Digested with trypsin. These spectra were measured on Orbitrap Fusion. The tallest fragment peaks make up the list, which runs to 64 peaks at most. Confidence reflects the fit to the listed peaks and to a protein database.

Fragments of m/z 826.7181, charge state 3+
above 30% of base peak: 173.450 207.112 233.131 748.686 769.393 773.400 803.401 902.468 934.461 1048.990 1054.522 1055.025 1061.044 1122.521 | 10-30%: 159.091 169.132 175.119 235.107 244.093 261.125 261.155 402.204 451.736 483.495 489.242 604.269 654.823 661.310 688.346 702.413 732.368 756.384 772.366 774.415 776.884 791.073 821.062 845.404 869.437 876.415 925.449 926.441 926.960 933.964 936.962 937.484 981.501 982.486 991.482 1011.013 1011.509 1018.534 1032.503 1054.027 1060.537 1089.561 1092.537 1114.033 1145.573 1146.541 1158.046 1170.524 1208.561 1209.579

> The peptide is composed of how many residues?
21 residues long.

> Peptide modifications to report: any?
The answer is no.

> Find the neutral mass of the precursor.
M = (m/z − 1.00728) × 3 = 2477.132 Da.

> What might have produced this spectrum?
YAFDDEGKMLYGWVAKDNAER
Match confidence: very high, 99%

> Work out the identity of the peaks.
159.091 immonium W; 175.119 y1; 207.112 a2; 235.107 b2; 402.204 y7++; 451.736 y8++; 489.242 y4; 604.269 y5; 654.823 y11++; 732.368 y6; 748.686 y19+++; 772.366 y20+++; 776.884 y13++; 803.401 y7; 869.437 y15++; 902.468 y8; 925.449 y16-NH3++; 933.964 y16++; 982.486 y17-H2O++; 991.482 y17++; 1048.990 y18++; 1122.521 y19++; 1145.573 y10; 1158.046 y20++; 1170.524 b10